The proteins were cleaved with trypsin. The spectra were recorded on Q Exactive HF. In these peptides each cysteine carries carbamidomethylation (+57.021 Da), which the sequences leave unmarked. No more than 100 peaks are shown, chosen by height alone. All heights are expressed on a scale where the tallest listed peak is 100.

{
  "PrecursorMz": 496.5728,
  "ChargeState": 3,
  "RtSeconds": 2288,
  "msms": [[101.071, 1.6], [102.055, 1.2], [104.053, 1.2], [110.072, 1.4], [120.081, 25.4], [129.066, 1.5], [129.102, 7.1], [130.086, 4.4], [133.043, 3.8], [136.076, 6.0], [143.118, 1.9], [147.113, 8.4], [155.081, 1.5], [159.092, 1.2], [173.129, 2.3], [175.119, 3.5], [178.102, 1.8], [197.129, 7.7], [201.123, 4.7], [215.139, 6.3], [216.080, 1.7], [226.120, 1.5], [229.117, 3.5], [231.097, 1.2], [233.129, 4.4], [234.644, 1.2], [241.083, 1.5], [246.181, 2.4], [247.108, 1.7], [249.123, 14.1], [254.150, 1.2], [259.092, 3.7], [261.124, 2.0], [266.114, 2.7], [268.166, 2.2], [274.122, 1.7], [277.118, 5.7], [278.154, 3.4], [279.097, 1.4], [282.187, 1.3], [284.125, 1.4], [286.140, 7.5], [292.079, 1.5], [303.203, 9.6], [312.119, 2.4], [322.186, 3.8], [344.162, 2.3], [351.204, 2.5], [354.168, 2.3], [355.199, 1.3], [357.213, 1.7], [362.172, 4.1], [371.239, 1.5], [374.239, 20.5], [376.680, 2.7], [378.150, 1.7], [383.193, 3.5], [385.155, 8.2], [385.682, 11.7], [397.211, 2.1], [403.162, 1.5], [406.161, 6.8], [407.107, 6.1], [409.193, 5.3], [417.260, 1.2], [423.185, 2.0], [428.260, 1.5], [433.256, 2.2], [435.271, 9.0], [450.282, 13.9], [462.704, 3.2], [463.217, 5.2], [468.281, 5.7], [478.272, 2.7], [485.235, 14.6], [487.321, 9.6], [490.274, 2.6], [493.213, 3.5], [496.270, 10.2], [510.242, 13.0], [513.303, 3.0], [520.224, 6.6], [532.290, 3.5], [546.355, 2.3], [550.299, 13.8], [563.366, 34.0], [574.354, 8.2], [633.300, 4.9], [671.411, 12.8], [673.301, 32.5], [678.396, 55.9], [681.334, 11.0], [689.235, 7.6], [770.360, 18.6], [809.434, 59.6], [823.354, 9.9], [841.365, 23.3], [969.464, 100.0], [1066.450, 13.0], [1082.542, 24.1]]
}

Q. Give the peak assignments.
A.
147.11: y1
450.28: y3
563.37: y4
282.19: y4^2
678.40: y5
809.43: y6
969.46: y7
485.24: y7^2
1082.54: y8
277.12: b2
406.16: b3
129.10: y1-H2O
130.09: y1-NH3
433.26: y3-NH3
249.12: a2
201.12: int DL-CO
229.12: int DL
231.10: int EE-CO
241.08: int EE-H2O
259.09: int EE
274.12: int LC
292.08: int CM
385.16: int ELC-H2O
403.16: int ELC
407.11: int CMD
417.26: int LFR
532.29: int DLFR
102.06: imm E
104.05: imm M
120.08: imm F
133.04: imm C(cam)

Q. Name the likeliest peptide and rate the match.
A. FEELCMDLFRK
Assignment confidence: 99%
Also possible: none

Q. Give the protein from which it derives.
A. Heat shock protein 70 (PPAR00522_LOCUS358, A0A7S0UIQ1, Polytomella parva), residues 311 to 321 (not unique: other genes encoding it, 2).